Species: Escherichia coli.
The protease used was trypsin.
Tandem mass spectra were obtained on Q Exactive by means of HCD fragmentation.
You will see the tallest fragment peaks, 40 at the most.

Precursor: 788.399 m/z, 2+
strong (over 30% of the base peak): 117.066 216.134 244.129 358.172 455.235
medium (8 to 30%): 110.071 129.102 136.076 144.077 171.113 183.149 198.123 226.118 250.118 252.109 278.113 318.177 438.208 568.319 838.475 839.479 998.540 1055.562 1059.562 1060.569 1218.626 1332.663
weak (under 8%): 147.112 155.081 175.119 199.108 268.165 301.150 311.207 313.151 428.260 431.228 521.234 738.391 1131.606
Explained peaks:
y1: 147.11
y3: 318.18
y4: 455.24
y5: 568.32
y9: 998.54
y10: 1055.56
y11: 1218.63
y12: 1332.66
b2: 244.13
b3: 358.17
b4: 521.23
y1-H2O: 129.10
y3-NH3: 301.15
y4-NH3: 438.21
b2-H2O: 226.12
a1: 117.07
a2: 216.13
internal-GP: 155.08
internal-LG: 171.11
internal-NY-CO: 250.12
internal-HN: 252.11
internal-GPL: 268.17
internal-NY: 278.11
internal-YGPL: 431.23
imm H: 110.07
imm Y: 136.08
Peptide call: (cam)-SVNYGPLGYIHNGK
Estimated probability: 70%
Precursor neutral mass: 1574.783 Da